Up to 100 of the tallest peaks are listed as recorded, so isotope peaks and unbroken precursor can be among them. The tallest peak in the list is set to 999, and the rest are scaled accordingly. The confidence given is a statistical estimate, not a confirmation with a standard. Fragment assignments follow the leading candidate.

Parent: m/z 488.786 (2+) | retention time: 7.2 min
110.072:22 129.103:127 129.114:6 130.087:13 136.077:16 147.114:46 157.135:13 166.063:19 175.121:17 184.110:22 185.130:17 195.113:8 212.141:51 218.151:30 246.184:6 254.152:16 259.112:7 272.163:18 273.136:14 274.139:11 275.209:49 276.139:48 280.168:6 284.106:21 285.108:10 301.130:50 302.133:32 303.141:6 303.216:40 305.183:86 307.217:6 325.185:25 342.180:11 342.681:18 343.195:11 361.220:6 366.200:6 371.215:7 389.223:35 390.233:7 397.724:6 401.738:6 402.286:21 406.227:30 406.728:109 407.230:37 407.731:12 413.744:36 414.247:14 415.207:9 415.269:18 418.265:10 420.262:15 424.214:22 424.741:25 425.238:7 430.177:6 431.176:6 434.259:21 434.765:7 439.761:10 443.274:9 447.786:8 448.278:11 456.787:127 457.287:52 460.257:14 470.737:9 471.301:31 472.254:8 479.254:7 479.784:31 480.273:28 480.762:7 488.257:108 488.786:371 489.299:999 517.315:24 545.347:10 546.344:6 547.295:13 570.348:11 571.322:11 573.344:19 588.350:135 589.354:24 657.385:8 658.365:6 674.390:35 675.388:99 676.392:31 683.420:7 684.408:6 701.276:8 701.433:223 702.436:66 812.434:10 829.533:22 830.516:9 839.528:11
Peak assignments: y1 at 147.114; y2 at 246.184; y3 at 402.286; y4 at 517.315; y5 at 588.350; y6 at 701.433; y7 at 829.533; y7^2 at 415.269; b2 at 276.139; b3 at 389.223; b4 at 460.257; b6^2 at 366.200; y1-18 at 129.103; y1-17 at 130.087; y5-18 at 570.348; y5-17 at 571.322; y6-18 at 683.420; y6-17 at 684.408; b2-64 at 212.141; b2-17 at 259.112; b3-18 at 371.215; b7-18^2 at 406.728; prec-64^2 at 456.787; prec-18^2 at 479.784; prec-17^2 at 480.273; prec^2 at 488.786; immonium R at 129.114; b7-18^2+i at 407.230; b7-18^2+2i at 407.731; prec-64^2+i at 457.287; y5+i at 589.354; y6+i at 702.436
Proposed sequence: M(+15.99)KLADRVK (confident, 99%)
Theoretical neutral mass: 975.5535 Da | Share of listed intensity explained: 42% | Backbone bonds with an ion: 7 of 7 | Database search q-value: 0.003 | Neutral mass: 975.557 Da | Residues the ladder does not order: none

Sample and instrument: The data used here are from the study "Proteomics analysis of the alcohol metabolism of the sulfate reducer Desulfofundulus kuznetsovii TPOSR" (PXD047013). The sample was obtained from Desulfofundulus sp. TPOSR. Recorded for this sample: strain: TPOSR (DSM 110707); genome: GCF_011393055.1; material: cells; treatment: lactate (20 mM) as electron donor; time: mid-exponential phase. The proteins were cleaved with trypsin. Recorded with HCD fragmentation (instrument: Orbitrap Exploris 480).